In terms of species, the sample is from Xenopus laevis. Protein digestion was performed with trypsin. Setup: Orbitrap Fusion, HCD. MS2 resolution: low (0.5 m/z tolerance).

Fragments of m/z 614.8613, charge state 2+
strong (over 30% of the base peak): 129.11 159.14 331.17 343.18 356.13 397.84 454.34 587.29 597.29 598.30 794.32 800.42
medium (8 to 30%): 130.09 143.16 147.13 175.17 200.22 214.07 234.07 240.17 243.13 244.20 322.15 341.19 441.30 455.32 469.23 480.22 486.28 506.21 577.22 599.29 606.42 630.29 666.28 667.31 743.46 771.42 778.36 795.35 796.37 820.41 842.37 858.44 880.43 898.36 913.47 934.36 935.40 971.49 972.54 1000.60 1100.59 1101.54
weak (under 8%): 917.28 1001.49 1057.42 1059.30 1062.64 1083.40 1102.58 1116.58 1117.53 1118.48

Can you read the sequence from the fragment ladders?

The neutral mass is 1227.708 Da for the 2+ precursor at m/z 614.8613.

y series, read from the C-terminus, starting from water plus a proton (19.018):
y1 147.13: +128.11 = K/Q
y2 234.07: +86.94 = S
y3 331.17: +97.10 = P
y? 630.29: +299.12 = a mass that would fit L/I + W
y? 743.46: +113.17 = L/I
y? 858.44: +114.98 = D
y? 971.49: +113.05 = L/I
y? 1100.59: +129.10 = E
From the final y ion to the full peptide (MH+): 128.13 = K/Q

b-ion series, N-terminus onward, starting at 1.007 (a proton):
b? 486.28: +485.27 = a gap of unknown composition
b? 898.36: +412.08 = a gap of unknown composition
End of the b ladder to MH+ - H2O: 312.34 = possibly R + R

The steps fix (K/Q)ELDL[299.12]PS(K/Q), where a mass stands for residues that they leave open. Read L as L or I.

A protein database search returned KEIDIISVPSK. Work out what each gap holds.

299.12 = ISV (calculated 299.185)
Calculated mass 1227.707 Da; observed 1227.708 Da.

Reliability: firm
Peaks accounted for: y1-H2O (129.11) | y3 (331.17) | a3 (343.18) | y1 (147.13) | b2-H2O (240.17) | b4-NH3 (469.23) | y2 (234.07) | b8 (898.36) | b4 (486.28) | y6 (630.29) | y9 (971.49) | y7 (743.46) | y8 (858.44) | b8-H2O (880.43) | y10 (1100.59) | y10-NH3 (1083.40)